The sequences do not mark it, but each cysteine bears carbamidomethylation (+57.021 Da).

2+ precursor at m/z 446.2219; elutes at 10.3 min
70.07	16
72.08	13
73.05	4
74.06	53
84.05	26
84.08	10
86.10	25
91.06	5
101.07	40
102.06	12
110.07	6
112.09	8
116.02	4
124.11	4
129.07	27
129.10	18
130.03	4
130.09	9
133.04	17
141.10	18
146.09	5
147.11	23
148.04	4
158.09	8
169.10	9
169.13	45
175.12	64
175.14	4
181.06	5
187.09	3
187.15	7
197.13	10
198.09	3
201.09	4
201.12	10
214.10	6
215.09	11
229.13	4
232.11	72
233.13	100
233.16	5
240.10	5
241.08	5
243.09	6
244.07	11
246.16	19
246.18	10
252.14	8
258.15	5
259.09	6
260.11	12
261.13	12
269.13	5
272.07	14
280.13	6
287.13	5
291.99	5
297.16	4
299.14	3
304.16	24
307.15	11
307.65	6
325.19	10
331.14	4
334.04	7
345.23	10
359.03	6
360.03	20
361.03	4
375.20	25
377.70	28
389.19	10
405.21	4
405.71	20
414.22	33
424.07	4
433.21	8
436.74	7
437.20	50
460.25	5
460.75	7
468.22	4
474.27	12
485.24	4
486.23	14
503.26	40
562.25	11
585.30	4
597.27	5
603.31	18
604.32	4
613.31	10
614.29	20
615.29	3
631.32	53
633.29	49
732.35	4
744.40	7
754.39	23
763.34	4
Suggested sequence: M(ox)LQQAER 0.99
Mods: oxidation on M1
Chemical formula: C35H62N12O13S
Precursor error: +1.4 ppm
Share of listed intensity explained: 40%
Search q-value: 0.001
Organism: Homo sapiens
Neutral mass: 890.429 Da
Termini: one end was not made by the enzyme
Residues whose order the peaks leave open: none
Marked peaks: 233.13 = a2, 175.12 = y1, 631.32 = y5, 101.07 = Q immonium, 503.26 = y4, 414.22 = prec-CH4SO 2+, 84.05 = E-H2O immonium, 375.20 = y3, 86.10 = L/I immonium, 304.16 = y2, 614.29 = y5-NH3, 486.23 = y4-NH3, 102.06 = E immonium, 261.13 = b2, 307.15 = y5-H2O 2+, 197.13 = b2-CH4SO, 389.19 = b3, 613.31 = y5-H2O, 325.19 = b3-CH4SO, 112.09 = R-NH3 immonium, 252.14 = y4 2+, 158.09 = y1-NH3, 744.40 = y6, 307.65 = y5-NH3 2+, 287.13 = y2-NH3, 485.24 = y4-H2O

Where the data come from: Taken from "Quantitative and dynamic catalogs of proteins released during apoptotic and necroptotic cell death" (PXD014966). The sample derives from Homo sapiens. Sample conditions: time: 1 h; method: label-free. The enzyme used for digestion was trypsin. Fragmentation used: HCD.